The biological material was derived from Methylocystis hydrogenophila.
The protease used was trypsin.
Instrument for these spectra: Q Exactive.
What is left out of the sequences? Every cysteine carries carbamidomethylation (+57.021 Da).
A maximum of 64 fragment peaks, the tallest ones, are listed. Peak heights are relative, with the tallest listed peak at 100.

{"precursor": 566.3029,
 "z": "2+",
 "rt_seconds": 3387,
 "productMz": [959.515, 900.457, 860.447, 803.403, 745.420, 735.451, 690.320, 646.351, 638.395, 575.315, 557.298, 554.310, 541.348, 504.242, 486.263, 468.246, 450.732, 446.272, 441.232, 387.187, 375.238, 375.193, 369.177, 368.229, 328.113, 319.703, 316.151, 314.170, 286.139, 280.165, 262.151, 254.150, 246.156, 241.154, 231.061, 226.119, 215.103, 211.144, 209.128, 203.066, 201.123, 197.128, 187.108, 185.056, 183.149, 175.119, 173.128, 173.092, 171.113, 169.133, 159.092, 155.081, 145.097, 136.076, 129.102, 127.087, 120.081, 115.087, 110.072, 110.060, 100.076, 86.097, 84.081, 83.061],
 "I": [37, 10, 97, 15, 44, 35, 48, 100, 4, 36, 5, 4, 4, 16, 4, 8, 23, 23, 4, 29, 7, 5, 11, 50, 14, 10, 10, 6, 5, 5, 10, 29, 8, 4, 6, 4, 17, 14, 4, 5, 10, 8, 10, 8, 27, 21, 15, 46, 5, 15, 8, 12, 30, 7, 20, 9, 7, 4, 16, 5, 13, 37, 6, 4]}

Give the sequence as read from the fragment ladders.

Taking the precursor at m/z 566.3029 with its charge of 2+, we get a neutral mass of 1130.591 Da.

y ladder, read from the C-terminal end, beginning with water plus a proton (19.018):
y1 175.119: +156.101 = R
y2 262.151: +87.032 = S
y3 375.238: +113.087 = L/I
y4 446.272: +71.034 = A
y5 575.315: +129.043 = E
y6 646.351: +71.036 = A
y7 745.420: +99.069 = V
y8 860.447: +115.027 = D
y9 959.515: +99.068 = V
The last y ion falls 172.08 short of MH+, which corresponds to a gap that fits A + T (order open)

We read the b series from the N-terminus, starting from a proton (1.007):
b2 173.092: +172.085 = a gap that fits A + T (order open)
b4 387.187: +214.095 = a gap that fits D + V (order open)
b6 557.298: +170.111 = a gap that fits A + V, or G + L/I (order open)

Partial sequence: (172.085 Da)VDVAEALSR. I and L are not distinguished.

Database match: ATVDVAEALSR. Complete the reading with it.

- AT: calculated 172.085, observed 172.085
The whole peptide comes to 1130.593 Da, against 1130.591 measured.

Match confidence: confident, 99%
Annotation: {"175.12": "y1", "262.15": "y2", "375.24": "y3", "446.27": "y4", "575.32": "y5", "646.35": "y6", "745.42": "y7", "860.45": "y8", "959.52": "y9", "173.09": "b2", "387.19": "b4", "557.30": "b6", "155.08": "b2-H2O", "254.15": "b3-H2O", "369.18": "b4-H2O", "468.25": "b5-H2O", "145.10": "a2", "171.11": "internal VA", "173.13": "internal TV-CO", "187.11": "internal VD-CO", "201.12": "internal TV", "215.10": "internal VD", "286.14": "internal DVA", "314.17": "internal VDV", "316.15": "internal TVD", "86.10": "imm. L/I"}
Likely co-fragmented peptide: DDPLWEEAR/2 at m/z 565.76, with b2 231.06, y2 246.16, b3 328.11, y4 504.24, y5 690.32, y6 803.40, y7 900.46